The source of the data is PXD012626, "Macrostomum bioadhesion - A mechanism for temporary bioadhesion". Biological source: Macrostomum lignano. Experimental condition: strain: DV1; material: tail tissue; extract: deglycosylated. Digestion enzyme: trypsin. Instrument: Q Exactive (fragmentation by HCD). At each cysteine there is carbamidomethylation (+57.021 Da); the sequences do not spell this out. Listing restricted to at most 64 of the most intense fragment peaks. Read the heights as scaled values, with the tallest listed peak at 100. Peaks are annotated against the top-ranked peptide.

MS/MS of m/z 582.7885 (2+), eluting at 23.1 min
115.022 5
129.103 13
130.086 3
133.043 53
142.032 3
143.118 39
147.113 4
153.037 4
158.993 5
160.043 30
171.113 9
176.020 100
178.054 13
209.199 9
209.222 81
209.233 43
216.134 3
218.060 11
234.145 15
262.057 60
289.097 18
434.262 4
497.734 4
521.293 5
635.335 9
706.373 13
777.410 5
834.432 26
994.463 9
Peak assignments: y1 +K 147.113, y2 +S 234.145, y4 +SI 434.262, y5 +S 521.293, y6 +N 635.335, y7 +A 706.373, y8 +A 777.410, y9 +G 834.432, y10 +C 994.463, y10^2 497.734, b2 +GL 171.113, y1-18 129.103, y1-17 130.086, y2-18 216.134, a2 143.118, CGA internal 289.097, immonium C(cam) 133.043
Candidate: GLCGAANSSISK
Conf.: 99%
Could also be: none in contention
Monoisotopic mass: 1163.5605 Da; Matched intensity: 39%; Bond coverage: 9 of 11; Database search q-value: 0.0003; Order taken from the database: G1-L2, S9-I10